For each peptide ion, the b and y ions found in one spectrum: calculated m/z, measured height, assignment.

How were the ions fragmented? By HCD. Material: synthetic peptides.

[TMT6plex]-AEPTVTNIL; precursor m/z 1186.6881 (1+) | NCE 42
301.21 819 b1
430.25 999 b2
527.30 220 b3
628.35 340 b4
727.42 80 b5
828.47 50 b6
942.51 50 b7

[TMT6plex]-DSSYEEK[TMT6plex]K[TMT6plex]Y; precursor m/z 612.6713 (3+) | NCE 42
182.08 250 y1
345.20 999 b1
432.23 460 b2
448.80 310 y3^2
513.32 180 y4^2
519.26 639 b3
539.34 719 y2
577.84 130 y5^2
649.34 260 b7^2
659.38 110 y6^2
682.32 529 b4
702.89 130 y7^2
746.41 450 y8^2
811.37 979 b5
940.41 669 b6
1154.68 110 y5

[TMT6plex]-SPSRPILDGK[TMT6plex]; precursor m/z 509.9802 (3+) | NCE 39
317.20 387 b1
329.20 419 b4^2
376.28 64 y1
433.30 870 y2
436.28 32 y6^2
490.81 32 b7^2
501.29 129 b3
548.32 999 y3
606.37 161 y9^2
661.41 226 y4
871.55 161 y6

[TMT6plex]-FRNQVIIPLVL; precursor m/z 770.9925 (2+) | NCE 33
231.17 150 y2
344.25 20 y3
437.76 130 b5^2
441.31 300 y4
494.30 440 b6^2
550.84 999 b7^2
554.39 40 y5
599.37 420 b8^2
655.91 829 b9^2
705.45 400 b10^2
874.51 30 b5
987.59 110 b6
1100.68 370 b7
1310.81 60 b9

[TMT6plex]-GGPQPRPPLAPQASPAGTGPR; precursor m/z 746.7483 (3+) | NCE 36
175.12 143 y1
272.17 95 y2
287.19 143 b1
328.18 48 y7^2
329.19 95 y3
344.21 190 b2
411.74 761 b6^2
487.26 48 y5
519.77 238 y11^2
558.30 48 y6
565.34 238 b9^2
569.32 666 b4
600.86 523 b10^2
649.38 48 b11^2
655.35 333 y7
666.38 48 b5
708.88 380 y15^2
713.41 380 b12^2
742.38 285 y8
748.93 333 b13^2
792.45 714 b14^2
813.42 333 y9
822.48 143 b6
835.46 238 y17^2
876.49 238 b16^2
905.00 238 b17^2
941.48 238 y10
948.02 238 y19^2
955.53 190 b18^2
976.53 190 y20^2
984.04 143 b19^2
1032.56 238 b20^2
1038.53 999 y11
1109.57 285 y12
1129.67 48 b9
1200.71 238 b10
1222.65 95 y13
1319.71 143 y14
1416.76 619 y15